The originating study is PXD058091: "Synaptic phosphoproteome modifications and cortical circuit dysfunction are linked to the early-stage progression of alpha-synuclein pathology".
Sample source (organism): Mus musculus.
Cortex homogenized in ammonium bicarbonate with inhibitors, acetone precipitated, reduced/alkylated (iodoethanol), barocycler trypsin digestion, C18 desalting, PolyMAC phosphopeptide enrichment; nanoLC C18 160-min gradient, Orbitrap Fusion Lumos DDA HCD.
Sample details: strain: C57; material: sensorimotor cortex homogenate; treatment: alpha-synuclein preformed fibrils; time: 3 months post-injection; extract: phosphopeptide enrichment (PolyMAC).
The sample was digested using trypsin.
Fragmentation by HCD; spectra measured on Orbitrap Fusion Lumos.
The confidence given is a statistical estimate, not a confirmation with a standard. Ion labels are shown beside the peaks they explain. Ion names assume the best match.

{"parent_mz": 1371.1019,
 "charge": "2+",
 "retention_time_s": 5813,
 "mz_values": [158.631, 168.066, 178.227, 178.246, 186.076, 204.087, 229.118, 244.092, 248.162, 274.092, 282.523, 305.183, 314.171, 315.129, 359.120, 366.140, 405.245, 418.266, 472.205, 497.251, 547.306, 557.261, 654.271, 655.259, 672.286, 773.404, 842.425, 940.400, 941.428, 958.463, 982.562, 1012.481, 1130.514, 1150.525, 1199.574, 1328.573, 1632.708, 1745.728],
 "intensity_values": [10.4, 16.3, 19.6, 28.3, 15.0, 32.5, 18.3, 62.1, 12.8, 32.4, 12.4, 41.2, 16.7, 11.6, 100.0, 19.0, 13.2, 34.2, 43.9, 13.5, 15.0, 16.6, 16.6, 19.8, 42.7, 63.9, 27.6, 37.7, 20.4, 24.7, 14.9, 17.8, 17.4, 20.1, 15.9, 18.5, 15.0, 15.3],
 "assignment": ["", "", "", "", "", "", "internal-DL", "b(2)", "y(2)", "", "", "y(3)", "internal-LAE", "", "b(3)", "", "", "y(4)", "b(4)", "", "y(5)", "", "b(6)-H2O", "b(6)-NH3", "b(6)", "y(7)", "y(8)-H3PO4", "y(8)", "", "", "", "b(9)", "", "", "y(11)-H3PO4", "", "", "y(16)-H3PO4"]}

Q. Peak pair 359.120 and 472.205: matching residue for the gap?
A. The difference is 113.085, which corresponds to leucine or isoleucine (L/I), residue mass 113.084.

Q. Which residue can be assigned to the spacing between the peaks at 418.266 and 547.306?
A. A difference of 129.040 is observed; it matches glutamate (E), residue mass 129.043.

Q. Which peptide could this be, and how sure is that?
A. NEDLAELLNGMDEELDS(ph)PEELGTK
Confidence: 0.90

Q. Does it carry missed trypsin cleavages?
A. Zero.

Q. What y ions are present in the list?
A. y2, y3, y4, y5, y7 and y8.

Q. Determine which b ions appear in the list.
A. b2, b3, b4, b6 and b9.

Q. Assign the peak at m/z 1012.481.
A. m/z: 1012.481 | Ion: b(9) | Description: the first 9 residues (NEDLAELLN), charge 1+